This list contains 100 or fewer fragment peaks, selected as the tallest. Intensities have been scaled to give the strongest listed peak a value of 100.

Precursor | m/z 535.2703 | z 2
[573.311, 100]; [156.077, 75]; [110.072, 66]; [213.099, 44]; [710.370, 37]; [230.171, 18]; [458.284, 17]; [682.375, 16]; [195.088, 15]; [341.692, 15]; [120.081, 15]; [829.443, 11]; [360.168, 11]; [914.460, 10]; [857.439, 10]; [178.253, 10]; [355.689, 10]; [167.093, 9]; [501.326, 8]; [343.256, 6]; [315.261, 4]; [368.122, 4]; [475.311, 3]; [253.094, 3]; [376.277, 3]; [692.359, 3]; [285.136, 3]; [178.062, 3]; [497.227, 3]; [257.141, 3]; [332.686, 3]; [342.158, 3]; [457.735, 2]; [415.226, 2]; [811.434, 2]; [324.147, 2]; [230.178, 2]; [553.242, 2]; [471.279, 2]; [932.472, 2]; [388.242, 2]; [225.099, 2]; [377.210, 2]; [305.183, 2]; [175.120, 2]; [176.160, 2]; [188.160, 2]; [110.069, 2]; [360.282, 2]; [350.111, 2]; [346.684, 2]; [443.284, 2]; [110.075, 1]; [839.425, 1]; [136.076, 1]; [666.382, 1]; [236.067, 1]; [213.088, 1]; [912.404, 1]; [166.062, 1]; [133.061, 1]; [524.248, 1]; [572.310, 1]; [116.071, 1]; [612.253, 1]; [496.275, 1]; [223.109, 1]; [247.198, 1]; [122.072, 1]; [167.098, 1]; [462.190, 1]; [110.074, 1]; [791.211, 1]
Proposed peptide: (tmt)-IDDHFGH (almost certain, 99%)
Mods: a TMT 6/10/11-plex tag on the N-terminus
Chemical formula: C45[13C]4H69N12[15N]O14
Calculated monoisotopic mass: 1068.5191 Da
Mass error: +6.4 ppm
Intensity explained: 82%
Bonds covered: 6 of 6
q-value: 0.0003
Precursor neutral mass: 1068.526 Da
Cleavage: one end was not made by the enzyme
Annotation: Imm-H = 110.072, Imm-F = 120.081, y1 = 156.077, y2-H2O = 195.088, y2 = 213.099, internal DH-CO = 225.099, intact tag = 230.171, internal DH = 253.094, internal HF-CO = 257.141, internal HF = 285.136, a1 = 315.261, y3-H2O = 342.158, b1 = 343.256, b4-H2O^2 = 346.684, b4^2 = 355.689, y3 = 360.168, internal DDH = 368.122, b6^2 = 457.735, b2 = 458.284, y4 = 497.227, b3 = 573.311, y5 = 612.253, a4 = 682.375, b4-H2O = 692.359, b4 = 710.370, a5 = 829.443, b5-H2O = 839.425, b5 = 857.439, b6 = 914.460

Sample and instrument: Sample species: Desulfitobacterium hafniense DCB-2. Experimental condition: strain: DCB-2; material: cells; extract: OFF-Gel peptide fraction; fraction: 04. Peptides were generated by digestion with trypsin. Note that the data were acquired on Orbitrap Fusion Lumos with HCD fragmentation.